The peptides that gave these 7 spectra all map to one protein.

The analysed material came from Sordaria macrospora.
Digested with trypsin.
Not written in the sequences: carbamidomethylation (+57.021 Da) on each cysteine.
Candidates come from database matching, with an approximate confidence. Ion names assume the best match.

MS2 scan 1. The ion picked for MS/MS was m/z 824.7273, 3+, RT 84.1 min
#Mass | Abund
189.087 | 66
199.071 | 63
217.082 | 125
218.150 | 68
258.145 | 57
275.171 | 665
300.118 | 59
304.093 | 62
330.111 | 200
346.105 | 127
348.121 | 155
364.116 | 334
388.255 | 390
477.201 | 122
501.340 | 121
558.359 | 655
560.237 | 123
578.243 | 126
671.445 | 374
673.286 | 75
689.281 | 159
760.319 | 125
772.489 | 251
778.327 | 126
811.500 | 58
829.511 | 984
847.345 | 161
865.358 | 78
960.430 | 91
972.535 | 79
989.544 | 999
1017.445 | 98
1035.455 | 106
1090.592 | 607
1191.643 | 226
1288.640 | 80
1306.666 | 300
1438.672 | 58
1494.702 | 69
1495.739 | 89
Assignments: 189.087 -> a2 | 199.071 -> b2-H2O | 217.082 -> b2 | 218.150 -> y2 | 258.145 -> y3-NH3 | 275.171 -> y3 | 300.118 -> b3-CH4SO | 304.093 -> GMD internal | 330.111 -> MDT-H2O internal | 346.105 -> b3-H2O | 348.121 -> MDT internal | 364.116 -> b3 | 388.255 -> y4 | 477.201 -> b4 | 501.340 -> y5 | 558.359 -> y6 | 560.237 -> b5-H2O | 578.243 -> b5 | 671.445 -> y7 | 689.281 -> b6-H2O | 760.319 -> b7-H2O | 772.489 -> y8 | 778.327 -> b7 | 811.500 -> y9-H2O | 829.511 -> y9 | 847.345 -> b8-H2O | 865.358 -> b8 | 960.430 -> b9-H2O | 989.544 -> y10 | 1017.445 -> b10-H2O | 1035.455 -> b10 | 1090.592 -> y11 | 1191.643 -> y12 | 1306.666 -> y13
Peptide matches:
1. DTM(ox)LTEASLGMDTTCGTLGLIGAK	99%

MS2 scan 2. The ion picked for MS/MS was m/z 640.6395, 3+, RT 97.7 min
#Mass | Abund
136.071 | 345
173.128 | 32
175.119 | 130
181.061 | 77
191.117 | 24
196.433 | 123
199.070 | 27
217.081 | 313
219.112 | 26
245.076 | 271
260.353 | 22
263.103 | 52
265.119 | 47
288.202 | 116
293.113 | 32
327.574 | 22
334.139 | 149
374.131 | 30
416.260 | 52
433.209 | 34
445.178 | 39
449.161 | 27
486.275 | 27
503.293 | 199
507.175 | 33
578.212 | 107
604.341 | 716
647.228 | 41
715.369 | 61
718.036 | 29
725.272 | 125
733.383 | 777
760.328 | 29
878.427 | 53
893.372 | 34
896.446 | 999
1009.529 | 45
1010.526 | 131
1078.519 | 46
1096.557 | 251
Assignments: 175.119 -> y1 | 191.117 -> AF-CO internal | 217.081 -> a2 | 219.112 -> AF internal | 245.076 -> b2 | 263.103 -> FD internal | 265.119 -> YE-CO internal | 288.202 -> y2 | 293.113 -> YE internal | 334.139 -> FDA internal | 374.131 -> b3-H2O | 416.260 -> y3 | 433.209 -> DAFV internal | 503.293 -> y4 | 507.175 -> b4 | 578.212 -> b5 | 604.341 -> y5 | 715.369 -> y6-H2O | 725.272 -> b6 | 733.383 -> y6 | 878.427 -> y7-H2O | 893.372 -> b8-H2O | 896.446 -> y7 | 1009.529 -> y8 | 1096.557 -> y9
Peptide matches:
1. DEFDAFVSLYETSQIR	99%

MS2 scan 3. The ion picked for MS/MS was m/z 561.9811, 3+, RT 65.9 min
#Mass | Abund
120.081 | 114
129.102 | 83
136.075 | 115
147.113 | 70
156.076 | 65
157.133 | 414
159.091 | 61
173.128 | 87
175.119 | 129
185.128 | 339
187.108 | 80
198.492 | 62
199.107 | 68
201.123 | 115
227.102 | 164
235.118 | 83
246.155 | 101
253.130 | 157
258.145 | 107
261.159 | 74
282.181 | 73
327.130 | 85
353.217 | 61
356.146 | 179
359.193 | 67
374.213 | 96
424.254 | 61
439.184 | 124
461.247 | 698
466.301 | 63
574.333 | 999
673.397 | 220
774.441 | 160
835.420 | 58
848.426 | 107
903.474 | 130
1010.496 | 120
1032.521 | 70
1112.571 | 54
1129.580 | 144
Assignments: 157.133 -> a2 | 173.128 -> IS-CO internal | 175.119 -> y1 | 185.128 -> b2 | 187.108 -> SV internal | 199.107 -> PE-CO internal | 201.123 -> IS internal | 227.102 -> PE internal | 246.155 -> y2 | 258.145 -> SVA internal | 356.146 -> PEE internal | 374.213 -> y3 | 461.247 -> y4 | 466.301 -> b5-H2O | 574.333 -> y5 | 673.397 -> y6 | 774.441 -> y7 | 903.474 -> y8 | 1032.521 -> y9 | 1112.571 -> y10-NH3 | 1129.580 -> y10
Peptide matches:
1. ALISVAPEETVLSQAR	99%

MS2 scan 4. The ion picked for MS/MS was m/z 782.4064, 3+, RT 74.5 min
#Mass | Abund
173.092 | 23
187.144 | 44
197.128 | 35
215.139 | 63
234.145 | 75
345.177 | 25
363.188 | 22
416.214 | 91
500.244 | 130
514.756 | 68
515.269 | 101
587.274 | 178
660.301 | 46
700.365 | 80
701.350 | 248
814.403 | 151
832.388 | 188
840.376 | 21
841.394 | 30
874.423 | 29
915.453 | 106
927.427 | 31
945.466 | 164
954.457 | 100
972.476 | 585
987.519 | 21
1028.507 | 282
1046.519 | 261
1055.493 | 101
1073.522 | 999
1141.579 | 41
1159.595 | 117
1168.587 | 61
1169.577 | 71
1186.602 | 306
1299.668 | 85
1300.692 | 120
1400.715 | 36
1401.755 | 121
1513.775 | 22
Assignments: 173.092 -> b2 | 187.144 -> LT-CO internal | 197.128 -> LT-H2O internal | 215.139 -> LT internal | 234.145 -> y2 | 345.177 -> y3-H2O | 363.188 -> y3 | 416.214 -> b4 | 500.244 -> y4 | 514.756 -> b10-H2O++ | 587.274 -> y5 | 700.365 -> y6 | 701.350 -> b7 | 814.403 -> y7 | 832.388 -> b8 | 915.453 -> y8 | 945.466 -> b9 | 954.457 -> y9-H2O | 972.476 -> y9 | 1028.507 -> b10-H2O | 1046.519 -> b10 | 1073.522 -> y10 | 1141.579 -> b11-H2O | 1159.595 -> b11 | 1168.587 -> y11-H2O | 1169.577 -> y11-NH3 | 1186.602 -> y11 | 1513.775 -> b15-H2O
Peptide matches:
1. TAKDVADMLTLLTGTNLSHESK	99%

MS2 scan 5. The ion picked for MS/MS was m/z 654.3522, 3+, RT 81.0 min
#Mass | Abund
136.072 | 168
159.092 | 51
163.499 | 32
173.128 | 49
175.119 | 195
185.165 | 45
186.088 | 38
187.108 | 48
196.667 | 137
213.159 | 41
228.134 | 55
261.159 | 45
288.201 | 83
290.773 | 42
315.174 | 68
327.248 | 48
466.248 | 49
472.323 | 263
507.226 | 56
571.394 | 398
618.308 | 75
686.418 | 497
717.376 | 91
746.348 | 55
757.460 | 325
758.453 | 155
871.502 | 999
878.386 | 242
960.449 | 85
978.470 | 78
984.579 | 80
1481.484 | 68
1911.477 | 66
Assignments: 175.119 -> y1 | 185.165 -> VL-CO internal | 186.088 -> NA internal | 213.159 -> VL internal | 228.134 -> LN internal | 288.201 -> y2 | 472.323 -> y4 | 571.394 -> y5 | 686.418 -> y6 | 757.460 -> y7 | 871.502 -> y8 | 878.386 -> b9 | 984.579 -> y9
Peptide matches:
1. SSIM(ox)AGTVDVLNADVALLR	99%

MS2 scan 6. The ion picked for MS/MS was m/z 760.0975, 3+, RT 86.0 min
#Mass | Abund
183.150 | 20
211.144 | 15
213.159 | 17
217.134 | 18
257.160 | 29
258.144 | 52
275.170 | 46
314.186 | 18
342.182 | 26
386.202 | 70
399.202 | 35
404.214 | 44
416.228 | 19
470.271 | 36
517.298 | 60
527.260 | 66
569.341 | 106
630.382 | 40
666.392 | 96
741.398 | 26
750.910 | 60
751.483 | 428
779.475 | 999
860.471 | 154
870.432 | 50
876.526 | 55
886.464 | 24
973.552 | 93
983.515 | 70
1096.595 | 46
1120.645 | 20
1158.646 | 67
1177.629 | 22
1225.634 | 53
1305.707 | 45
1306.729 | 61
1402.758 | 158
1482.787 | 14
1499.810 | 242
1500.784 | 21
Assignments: 183.150 -> PL-CO internal | 211.144 -> PL internal | 257.160 -> y2-H2O | 258.144 -> y2-NH3 | 275.170 -> y2 | 342.182 -> PPF internal | 386.202 -> y3-H2O | 399.202 -> PPFG internal | 404.214 -> y3 | 470.271 -> b4 | 517.298 -> y4 | 527.260 -> PPFGQ internal | 569.341 -> b5 | 630.382 -> y5 | 666.392 -> b6 | 741.398 -> y13-H2O++ | 751.483 -> a7 | 779.475 -> b7 | 860.471 -> y7 | 876.526 -> b8 | 973.552 -> y8 | 1120.645 -> b10 | 1158.646 -> y10 | 1402.758 -> y12 | 1482.787 -> y13-NH3 | 1499.810 -> y13
Peptide matches:
1. VVRDVPLPPFGQLTEIIEQK	99%

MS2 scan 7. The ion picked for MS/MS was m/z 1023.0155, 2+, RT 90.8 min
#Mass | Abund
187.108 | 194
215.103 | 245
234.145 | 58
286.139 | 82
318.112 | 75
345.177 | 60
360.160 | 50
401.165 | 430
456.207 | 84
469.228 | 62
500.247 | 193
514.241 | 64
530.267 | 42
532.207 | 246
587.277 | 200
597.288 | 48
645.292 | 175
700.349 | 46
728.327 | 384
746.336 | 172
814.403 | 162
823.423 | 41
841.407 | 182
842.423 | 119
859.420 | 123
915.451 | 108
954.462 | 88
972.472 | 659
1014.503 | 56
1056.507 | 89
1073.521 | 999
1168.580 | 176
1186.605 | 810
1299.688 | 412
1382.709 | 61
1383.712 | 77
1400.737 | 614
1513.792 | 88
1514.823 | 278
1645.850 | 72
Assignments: 187.108 -> a2 | 215.103 -> b2 | 234.145 -> y2 | 286.139 -> b3 | 318.112 -> ADM internal | 345.177 -> y3-H2O | 360.160 -> DML internal | 401.165 -> b4 | 500.247 -> y4 | 532.207 -> b5 | 587.277 -> y5 | 645.292 -> b6 | 728.327 -> b7-H2O | 746.336 -> b7 | 814.403 -> y7 | 841.407 -> b8-H2O | 859.420 -> b8 | 915.451 -> y8 | 954.462 -> y9-H2O | 972.472 -> y9 | 1014.503 -> parent-NH3++ | 1073.521 -> y10 | 1186.605 -> y11 | 1299.688 -> y12 | 1383.712 -> y13-NH3 | 1400.737 -> y13
Peptide matches:
1. DVADMLTLLTGTNLSHESK	99%

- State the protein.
  Amidase domain-containing protein (SMACR_07005, A0A8S8ZT19).

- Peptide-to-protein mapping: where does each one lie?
  SSIMAGTVDVLNADVALLR (75-93), ALISVAPEETVLSQAR (126-141), DTMLTEASLGMDTTCGTLGLIGAK (165-188), TAKDVADMLTLLTGTNLSHESK (323-344), DVADMLTLLTGTNLSHESK (326-344), VVRDVPLPPFGQLTEIIEQK (395-414), DEFDAFVSLYETSQIR (429-444).

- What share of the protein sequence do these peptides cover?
  The peptides cover 117 of the 582 residues, i.e. 20%.